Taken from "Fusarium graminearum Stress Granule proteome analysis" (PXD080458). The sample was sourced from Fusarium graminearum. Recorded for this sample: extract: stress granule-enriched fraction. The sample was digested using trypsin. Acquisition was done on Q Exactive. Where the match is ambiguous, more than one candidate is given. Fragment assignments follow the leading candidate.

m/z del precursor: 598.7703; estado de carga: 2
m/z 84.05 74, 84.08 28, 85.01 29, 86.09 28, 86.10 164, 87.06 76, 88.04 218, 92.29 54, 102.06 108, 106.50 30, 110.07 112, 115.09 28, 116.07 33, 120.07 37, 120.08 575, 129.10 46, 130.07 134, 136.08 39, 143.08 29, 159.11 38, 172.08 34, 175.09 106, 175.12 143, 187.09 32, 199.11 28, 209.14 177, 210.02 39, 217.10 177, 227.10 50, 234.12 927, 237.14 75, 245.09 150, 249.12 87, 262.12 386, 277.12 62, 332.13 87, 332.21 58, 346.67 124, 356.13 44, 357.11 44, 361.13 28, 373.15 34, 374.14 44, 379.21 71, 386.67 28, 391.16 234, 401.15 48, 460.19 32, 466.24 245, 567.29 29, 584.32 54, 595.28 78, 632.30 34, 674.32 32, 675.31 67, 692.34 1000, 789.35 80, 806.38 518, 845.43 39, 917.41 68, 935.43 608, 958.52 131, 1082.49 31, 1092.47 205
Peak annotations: immonium E-H2O 84.05, a1 87.06, immonium E 102.06, immonium F 120.08, y1 175.12, int PE-CO 199.11, int PE 227.10, a2 234.12, b2-NH3 245.09, int FE-CO 249.12, b2 262.12, int FE 277.12, y6²⁺ 346.67, b3-H2O 373.15, b3-NH3 374.14, y3 379.21, b3 391.16, y4 466.24, y5 595.28, y6-H2O 674.32, y6-NH3 675.31, y6 692.34, y7-NH3 789.35, y7 806.38, y8-H2O 917.41, y8 935.43, y9 1082.49
Possible peptides:
- NFENPESGFR (0.99)
PTMs: none | Chemical formula: C52H73N15O18 | Theoretical neutral mass: 1195.5258 Da | Precursor error: +0.2 ppm | Protein: Mitochondrial GTP/GDP carrier protein 1 (FUG_LOCUS541981, A0A2H3HHN7) | Position in protein: 243-252 | Species: Gibberella zeae | Measured neutral mass: 1195.526 Da | Stretches of unproven order: G8-F9